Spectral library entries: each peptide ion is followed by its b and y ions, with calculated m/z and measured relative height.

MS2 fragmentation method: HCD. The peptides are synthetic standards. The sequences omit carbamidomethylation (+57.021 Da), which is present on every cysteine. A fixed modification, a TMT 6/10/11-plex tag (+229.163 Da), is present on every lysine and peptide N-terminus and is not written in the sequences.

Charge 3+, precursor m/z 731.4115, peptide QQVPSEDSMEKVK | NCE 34
358.229 [430] [b1]
376.276 [390] [y1]
416.805 [300] [y3++]
475.344 [180] [y2]
481.326 [100] [y4++]
486.287 [649] [b2]
546.846 [70] [y5++]
585.356 [749] [b3]
590.362 [999] [y6++]
647.876 [150] [y7++]
712.397 [50] [y8++]
755.913 [50] [y9++]
769.441 [30] [b5]
804.439 [899] [y10++]
832.602 [60] [y3]
853.974 [160] [y11++]
859.445 [120] [b11++]
898.483 [40] [b6]
908.979 [120] [b12++]
918.003 [130] [y12++]
1013.510 [200] [b7]
1092.685 [10] [y5]
1100.542 [20] [b8]
1179.717 [20] [y6]
1231.583 [10] [b9]
1294.744 [10] [y7]
1360.625 [20] [b10]
1510.819 [10] [y9]
1607.871 [40] [y10]

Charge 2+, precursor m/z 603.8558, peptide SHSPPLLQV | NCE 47
118.086 [70] [y1]
246.145 [40] [y2]
317.202 [370] [b1]
319.677 [589] [b4++]
368.203 [90] [b5++]
424.745 [20] [b6++]
454.261 [579] [b2]
541.293 [999] [b3]
638.346 [60] [b4]
735.399 [20] [b5]
848.483 [80] [b6]

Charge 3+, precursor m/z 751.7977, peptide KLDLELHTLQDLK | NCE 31
376.276 [629] [y1]
408.273 [390] [b3++]
464.815 [50] [b4++]
489.360 [589] [y2]
529.337 [440] [b5++]
542.322 [440] [y7++]
585.879 [749] [b6++]
598.864 [260] [y8++]
604.387 [370] [y3]
654.408 [899] [b7++]
663.385 [60] [y9++]
704.932 [689] [b8++]
719.927 [250] [y10++]
732.445 [999] [y4]
761.474 [300] [b9++]
815.539 [340] [b3]
825.503 [310] [b10++]
845.529 [699] [y5]
883.017 [549] [b11++]
939.559 [140] [b12++]
946.577 [839] [y6]
1057.666 [450] [b5]
1083.636 [230] [y7]
1170.750 [430] [b6]
1196.720 [60] [y8]
1438.847 [110] [y10]

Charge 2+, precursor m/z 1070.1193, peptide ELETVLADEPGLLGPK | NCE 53
359.213 [999] [b1]
376.276 [160] [y1]
472.297 [320] [b2]
473.328 [140] [y2]
530.350 [110] [y3]
601.339 [519] [b3]
643.434 [20] [y4]
702.387 [250] [b4]
801.456 [70] [b5]
914.540 [20] [b6]
1100.604 [10] [b8]

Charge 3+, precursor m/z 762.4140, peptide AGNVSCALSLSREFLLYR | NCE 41
120.081 [170] [imm F]
175.119 [999] [y1]
301.207 [210] [b1]
338.182 [170] [y2]
358.229 [130] [b2]
451.266 [130] [y3]
472.272 [849] [b3]
542.301 [30] [y8++]
564.350 [100] [y4]
571.340 [410] [b4]
642.359 [60] [y10++]
658.372 [340] [b5]
711.419 [230] [y5]
723.390 [60] [b12++]
734.420 [60] [y12++]
787.912 [140] [b13++]
814.435 [30] [y13++]
818.403 [240] [b6]
840.461 [160] [y6]
857.951 [60] [y14++]
861.446 [300] [b14++]
889.440 [300] [b7]
917.988 [160] [b15++]
974.530 [90] [b16++]
993.017 [80] [y17++]
1002.524 [70] [b8]
1056.062 [60] [b17++]
1089.556 [70] [b9]

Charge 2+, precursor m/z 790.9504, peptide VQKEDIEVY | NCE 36
182.081 [40] [y1]
281.150 [20] [y2]
329.239 [90] [b1]
457.297 [60] [b2]
472.302 [60] [b4++]
529.816 [999] [b5++]
586.358 [140] [b6++]
650.879 [579] [b7++]
700.414 [90] [b8++]
814.555 [10] [b3]
1058.625 [70] [b5]
1124.604 [20] [y7]
1171.709 [20] [b6]
1252.662 [20] [y8]
1300.751 [20] [b7]

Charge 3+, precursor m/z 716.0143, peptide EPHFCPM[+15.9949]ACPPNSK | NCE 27
297.166 [33] [b3++]
337.705 [77] [y4++]
359.213 [77] [b1]
370.700 [33] [b4++]
376.276 [33] [y1]
386.232 [999] [y5++]
450.715 [230] [b5++]
463.308 [55] [y2]
466.247 [77] [y6++]
499.242 [33] [b6++]
572.759 [307] [b7++]
577.351 [55] [y3]
593.324 [110] [b3]
608.278 [296] [b8++]
623.810 [285] [y9++]
674.403 [209] [y4]
688.293 [527] [b9++]
703.825 [44] [y10++]
740.393 [99] [b4]
771.456 [900] [y5]
894.415 [22] [y13++]
900.424 [187] [b5]
931.487 [88] [y6]
1002.524 [44] [y7]
1215.549 [22] [b8]
1246.612 [22] [y9]
1375.579 [55] [b9]

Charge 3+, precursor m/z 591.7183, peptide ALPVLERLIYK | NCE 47
301.207 [989] [b1]
376.276 [400] [y1]
414.291 [999] [b2]
461.308 [70] [y5++]
504.824 [90] [b7++]
511.344 [90] [b3]
525.829 [10] [y6++]
539.339 [440] [y2]
561.366 [20] [b8++]
610.413 [410] [b4]
631.905 [10] [y8++]
652.423 [170] [y3]
680.432 [90] [y9++]
723.497 [120] [b5]
736.974 [20] [y10++]
765.507 [110] [y4]
852.539 [50] [b6]
921.608 [10] [y5]
1050.651 [10] [y6]
1163.735 [10] [y7]
1359.856 [30] [y9]

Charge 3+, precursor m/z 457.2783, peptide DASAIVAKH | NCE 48
156.077 [789] [y1]
257.171 [20] [y2++]
292.690 [10] [y3++]
345.197 [290] [b1]
416.234 [320] [b2]
503.266 [999] [b3]
513.335 [100] [y2]
574.303 [789] [b4]
584.372 [80] [y3]
683.440 [30] [y4]
687.387 [150] [b5]
786.456 [20] [b6]

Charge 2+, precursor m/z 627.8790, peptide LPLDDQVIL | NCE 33
132.102 [20] [y1]
245.186 [320] [y2]
343.254 [240] [b1]
344.254 [30] [y3]
440.307 [10] [b2]
553.391 [330] [b3]
668.418 [380] [b4]
783.445 [230] [b5]
911.504 [999] [b6]
912.504 [340] [y8]
1010.572 [559] [b7]
1123.656 [10] [b8]